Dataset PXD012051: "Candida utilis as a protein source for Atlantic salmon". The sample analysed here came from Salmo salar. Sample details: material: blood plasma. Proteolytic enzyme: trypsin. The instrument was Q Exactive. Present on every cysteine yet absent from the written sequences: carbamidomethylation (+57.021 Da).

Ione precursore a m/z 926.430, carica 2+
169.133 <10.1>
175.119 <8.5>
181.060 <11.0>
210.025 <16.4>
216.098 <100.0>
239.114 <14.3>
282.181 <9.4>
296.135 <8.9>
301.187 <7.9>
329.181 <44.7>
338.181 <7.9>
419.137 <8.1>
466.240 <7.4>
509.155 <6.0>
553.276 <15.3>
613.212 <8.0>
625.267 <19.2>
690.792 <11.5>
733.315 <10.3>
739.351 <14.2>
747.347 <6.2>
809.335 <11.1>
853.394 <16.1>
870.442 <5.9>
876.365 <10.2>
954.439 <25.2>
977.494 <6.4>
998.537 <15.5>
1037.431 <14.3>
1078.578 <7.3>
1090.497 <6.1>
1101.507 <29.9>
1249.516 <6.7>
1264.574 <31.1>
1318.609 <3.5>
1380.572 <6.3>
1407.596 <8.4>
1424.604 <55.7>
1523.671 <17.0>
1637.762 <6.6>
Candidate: SQLVCYFTNWSQYR [near certain, 99%]
Monoisotopic mass: 1850.8410 Da; Matched intensity: 61%; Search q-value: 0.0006; Protein match: chitinase (LOC106577510, A0A1S3N6L1); Location: 21-34; Organism: Salmo salar; Precursor neutral mass: 1850.845 Da; Cleavage: one end was not made by the enzyme; Residues the ladder does not order: S1-Q2
Annotation: y1 at 175.119 | y2 at 338.181 | y3 at 466.240 | y4 at 553.276 | y5 at 739.351 | y6 at 853.394 | y7 at 954.439 | y8 at 1101.507 | y9 at 1264.574 | y10 at 1424.604 | y11 at 1523.671 | b2 at 216.098 | b3 at 329.181 | a3 at 301.187